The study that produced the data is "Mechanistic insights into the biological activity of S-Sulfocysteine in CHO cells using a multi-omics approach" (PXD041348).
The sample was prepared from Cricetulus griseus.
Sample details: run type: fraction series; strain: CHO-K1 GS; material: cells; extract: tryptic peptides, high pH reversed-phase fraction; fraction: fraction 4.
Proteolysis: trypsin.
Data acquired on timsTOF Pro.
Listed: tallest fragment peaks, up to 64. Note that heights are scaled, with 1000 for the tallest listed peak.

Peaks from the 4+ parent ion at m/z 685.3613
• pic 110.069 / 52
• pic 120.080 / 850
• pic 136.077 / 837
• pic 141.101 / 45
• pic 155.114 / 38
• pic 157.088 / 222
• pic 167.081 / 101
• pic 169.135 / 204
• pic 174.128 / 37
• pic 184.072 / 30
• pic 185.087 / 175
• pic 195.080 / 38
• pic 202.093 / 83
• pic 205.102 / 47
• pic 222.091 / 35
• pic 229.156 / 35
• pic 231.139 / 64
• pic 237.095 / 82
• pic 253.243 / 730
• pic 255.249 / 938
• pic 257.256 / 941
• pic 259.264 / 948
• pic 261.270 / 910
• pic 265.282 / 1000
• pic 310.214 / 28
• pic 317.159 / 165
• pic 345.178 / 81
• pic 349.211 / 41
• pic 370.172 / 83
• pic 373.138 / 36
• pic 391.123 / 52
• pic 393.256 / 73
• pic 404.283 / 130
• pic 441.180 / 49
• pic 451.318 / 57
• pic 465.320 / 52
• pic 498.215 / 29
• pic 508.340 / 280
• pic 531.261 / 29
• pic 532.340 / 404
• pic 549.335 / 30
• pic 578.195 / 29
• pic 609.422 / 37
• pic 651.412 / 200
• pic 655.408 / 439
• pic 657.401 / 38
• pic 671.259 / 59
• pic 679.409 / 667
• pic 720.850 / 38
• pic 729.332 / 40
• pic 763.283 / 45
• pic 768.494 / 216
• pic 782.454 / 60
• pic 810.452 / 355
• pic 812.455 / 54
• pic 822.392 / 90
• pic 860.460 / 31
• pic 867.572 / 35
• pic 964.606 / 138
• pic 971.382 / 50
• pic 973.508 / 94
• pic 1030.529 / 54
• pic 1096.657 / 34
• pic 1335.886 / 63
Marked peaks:
* 120.080 = imm. F
* 136.077 = imm. Y
* 310.214 = internal-PVI
* 370.172 = internal-PSNA
* 404.283 = b1
* 451.318 = y1
* 508.340 = y2
* 532.340 = b2
* 651.412 = a3
* 655.408 = y3
* 679.409 = b3
* 768.494 = y4
* 782.454 = a4
* 810.452 = b4
* 867.572 = y5
* 964.606 = y6
* 973.508 = b5
* 1030.529 = b6
Peptide call: [+304.2071]-VQFMYGEDPSNAMPVIFGK[+304.2071] [99%]
Modified residues: a TMTpro tag on the N-terminus and a TMTpro tag on K19
Molecular formula: C113[13C]14H194N24[15N]4O34S2
Precursor mass error: +2.0 ppm
Share of listed intensity explained: 38%
Bonds covered: 12 of 18
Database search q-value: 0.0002
Source protein: Dedicator of cytokinesis 7 (Dock7, A0A8C2MF64)
Position in protein: 587-605
Taxon: Cricetulus griseus